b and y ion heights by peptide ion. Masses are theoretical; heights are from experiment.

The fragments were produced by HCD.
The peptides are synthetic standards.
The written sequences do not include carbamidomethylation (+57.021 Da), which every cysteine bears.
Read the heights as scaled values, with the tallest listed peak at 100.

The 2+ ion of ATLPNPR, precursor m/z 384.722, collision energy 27
173.092 10 b2
242.137 21 y4²⁺
272.172 5 y2
298.679 8 y5²⁺
386.215 4 y3
483.267 100 y4
596.352 21 y5
697.399 3 y6

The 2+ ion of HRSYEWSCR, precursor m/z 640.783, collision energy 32
175.119 44 y1
294.167 33 b2
572.254 22 y8²⁺
608.261 44 y4
673.305 44 b5
859.385 11 b6
900.367 22 y6
987.399 100 y7
1106.447 11 b8

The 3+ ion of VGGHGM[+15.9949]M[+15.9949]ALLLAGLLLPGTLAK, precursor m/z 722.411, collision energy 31
147.113 6 y1
218.150 8 y2
387.157 30 b8²⁺
443.699 46 b9²⁺
500.241 53 b10²⁺
556.783 28 b11²⁺
586.356 100 y6
592.302 14 b12²⁺
620.812 34 b13²⁺
677.354 9 b14²⁺
699.440 51 y7
773.307 13 b8
812.524 36 y8
886.391 35 b9
925.608 10 y9
982.630 48 y10
999.475 33 b10
1053.667 19 y11
1112.559 9 b11
1166.751 10 y12

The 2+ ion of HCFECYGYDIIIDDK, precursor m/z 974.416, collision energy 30
147.113 28 y1
262.140 77 y2
298.097 100 b2
377.167 68 y3
445.165 13 b3
477.665 4 b7²⁺
490.251 69 y4
574.208 28 b4
603.335 39 y5
616.710 5 b9²⁺
673.252 3 b10²⁺
716.419 26 y6
734.238 21 b5
831.446 12 y7
897.302 30 b6
954.323 15 b7
1051.531 27 y9
1117.387 11 b8
1214.594 12 y10
1232.414 55 b9
1345.498 46 b10
1374.625 17 y11
1458.582 32 b11
1503.667 6 y12
1571.666 5 b12
1650.736 27 y13
1810.766 4 y14

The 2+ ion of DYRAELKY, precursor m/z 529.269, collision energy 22
182.081 21 y1
279.098 1 b2
310.176 14 y2
374.685 1 b6²⁺
423.260 27 y3
435.199 3 b3
438.732 42 b7²⁺
471.756 94 y7²⁺
623.340 1 y5
635.278 41 b5
748.362 100 b6
876.457 25 b7

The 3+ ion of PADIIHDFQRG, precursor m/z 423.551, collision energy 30
169.097 15 b2
232.140 5 y2
284.124 31 b3
324.179 8 b6²⁺
360.199 10 y3
380.180 99 y6²⁺
381.693 9 b7²⁺
397.208 32 b4
436.722 30 y7²⁺
493.264 10 y8²⁺
507.267 50 y4
510.292 9 b5
550.778 27 y9²⁺
586.296 60 y10²⁺
622.294 100 y5
759.353 81 y6
872.437 21 y7

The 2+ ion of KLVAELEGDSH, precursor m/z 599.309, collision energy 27
156.077 79 y1
242.186 37 b2
243.109 100 y2
341.255 45 b3
358.136 8 y3
412.292 23 b4
415.157 42 y4
478.720 3 y9²⁺
541.334 21 b5
544.200 32 y5
654.419 15 b6
657.284 39 y6
783.461 11 b7
786.326 31 y7
857.364 77 y8
955.509 35 b9
956.432 95 y9
1042.542 21 b10
1069.516 40 y10

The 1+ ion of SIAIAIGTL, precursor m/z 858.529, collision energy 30
132.102 3 y1
201.123 18 b2
233.150 7 y2
272.160 100 b3
290.171 8 y3
385.245 70 b4
403.255 6 y4
456.282 99 b5
474.292 7 y5
569.366 9 b6
626.387 3 b7
727.435 2 b8

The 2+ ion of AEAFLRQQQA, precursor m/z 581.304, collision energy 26
201.087 100 b2
218.114 19 y2
272.124 52 b3
346.172 3 y3
408.722 2 b7²⁺
419.193 14 b4
445.746 7 y7²⁺
472.751 25 b8²⁺
474.231 3 y4
481.264 27 y8²⁺
532.277 6 b5
536.780 27 b9²⁺
545.786 3 y9²⁺
630.332 37 y5
688.378 16 b6
743.416 42 y6
816.436 15 b7
890.484 34 y7
944.495 50 b8
961.521 47 y8
1072.553 1 b9